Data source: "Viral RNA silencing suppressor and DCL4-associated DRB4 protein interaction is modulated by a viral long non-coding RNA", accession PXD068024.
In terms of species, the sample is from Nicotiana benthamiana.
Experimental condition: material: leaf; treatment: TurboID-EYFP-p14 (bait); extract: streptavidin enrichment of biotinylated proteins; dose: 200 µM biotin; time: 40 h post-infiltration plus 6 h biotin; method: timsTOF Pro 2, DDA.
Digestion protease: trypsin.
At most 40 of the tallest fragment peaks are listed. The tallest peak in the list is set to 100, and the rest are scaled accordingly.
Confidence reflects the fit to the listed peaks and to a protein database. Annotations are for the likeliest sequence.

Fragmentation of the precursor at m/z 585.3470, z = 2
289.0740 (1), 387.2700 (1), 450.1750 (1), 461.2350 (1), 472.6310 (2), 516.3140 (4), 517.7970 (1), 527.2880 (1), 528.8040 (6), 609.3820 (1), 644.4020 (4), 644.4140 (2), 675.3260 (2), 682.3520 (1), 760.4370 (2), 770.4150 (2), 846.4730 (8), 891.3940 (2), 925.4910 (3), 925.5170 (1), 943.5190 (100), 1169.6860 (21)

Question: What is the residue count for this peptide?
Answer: A total of 10 residues.

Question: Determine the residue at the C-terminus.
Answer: R = arginine.

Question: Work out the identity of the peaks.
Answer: 387.2700 (y3), 516.3140 (y4), 528.8040 (y9 2+), 644.4140 (y5), 846.4730 (y7), 925.5170 (y8-H2O), 943.5190 (y8), 1169.6860 (precursor)

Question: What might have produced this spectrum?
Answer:
#1 ILPSDKELVR	99%

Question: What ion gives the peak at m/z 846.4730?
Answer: m/z: 846.4730 | Ion: y7 | Description: the last 7 residues (SDKELVR), charge 1+

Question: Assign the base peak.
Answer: The peak at m/z 943.5190 is the ion y8, which here means the last 8 residues (PSDKELVR), charge 1+.

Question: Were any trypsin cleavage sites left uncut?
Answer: The number of missed sites is 1: after K6.

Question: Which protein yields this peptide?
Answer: Importin beta-like SAD2 (LOC107825337, A0AC58SJX0, Nicotiana tabacum), residues 81 to 90.